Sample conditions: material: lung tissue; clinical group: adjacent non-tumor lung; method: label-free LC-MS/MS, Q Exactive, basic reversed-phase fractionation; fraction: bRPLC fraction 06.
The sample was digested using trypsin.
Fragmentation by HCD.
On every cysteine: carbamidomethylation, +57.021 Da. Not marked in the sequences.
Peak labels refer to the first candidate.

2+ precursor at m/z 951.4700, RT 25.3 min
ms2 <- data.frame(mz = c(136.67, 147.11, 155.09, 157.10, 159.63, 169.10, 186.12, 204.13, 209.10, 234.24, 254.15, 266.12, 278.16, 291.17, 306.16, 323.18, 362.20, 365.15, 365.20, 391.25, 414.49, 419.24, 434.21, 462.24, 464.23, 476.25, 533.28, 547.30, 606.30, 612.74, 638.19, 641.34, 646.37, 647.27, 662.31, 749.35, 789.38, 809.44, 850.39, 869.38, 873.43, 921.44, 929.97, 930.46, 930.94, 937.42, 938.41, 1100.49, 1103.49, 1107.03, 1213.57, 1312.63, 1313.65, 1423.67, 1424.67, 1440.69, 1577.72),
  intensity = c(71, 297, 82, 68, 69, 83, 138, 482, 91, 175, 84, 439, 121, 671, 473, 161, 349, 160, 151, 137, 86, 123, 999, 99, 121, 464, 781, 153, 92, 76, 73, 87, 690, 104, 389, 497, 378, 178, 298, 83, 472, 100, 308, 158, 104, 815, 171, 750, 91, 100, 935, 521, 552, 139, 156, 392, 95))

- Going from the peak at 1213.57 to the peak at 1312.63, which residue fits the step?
  The gap amounts to 99.06; the matching residue is valine (V) at residue mass 99.07.

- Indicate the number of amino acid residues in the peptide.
  Length: 18 residues.

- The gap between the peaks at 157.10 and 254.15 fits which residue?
  The distance between the peaks is 97.05, which fits the residue mass of proline (P), 97.05.

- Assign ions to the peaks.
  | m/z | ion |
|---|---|
| 147.11 | y(1) |
| 157.10 | b(1) |
| 169.10 | internal PA |
| 186.12 | y(2)-H2O |
| 204.13 | y(2) |
| 209.10 | internal AH |
| 254.15 | b(2) |
| 266.12 | internal HQ |
| 291.17 | y(3) |
| 306.16 | internal PAH |
| 362.20 | y(4) |
| 365.20 | internal HQV |
| 434.21 | internal PAHQ |
| 462.24 | b(4) |
| 476.25 | y(5) |
| 533.28 | internal PAHQV |
| 646.37 | internal PAHQVL |
| 662.31 | y(7) |
| 749.35 | y(8) |
| 789.38 | y(15)++ |
| 850.39 | y(9) |
| 873.43 | y(17)++ |
| 937.42 | y(10) |
| 1100.49 | y(11) |
| 1213.57 | y(12) |
| 1312.63 | y(13) |
| 1423.67 | y(14)-NH3 |
| 1424.67 | y(14)-NH3 13C |
| 1440.69 | y(14) |

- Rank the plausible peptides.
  {"(carb)-IPAHQVLYSTSGENASGK": 0.99}

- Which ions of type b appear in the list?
  b1, b2 and b4.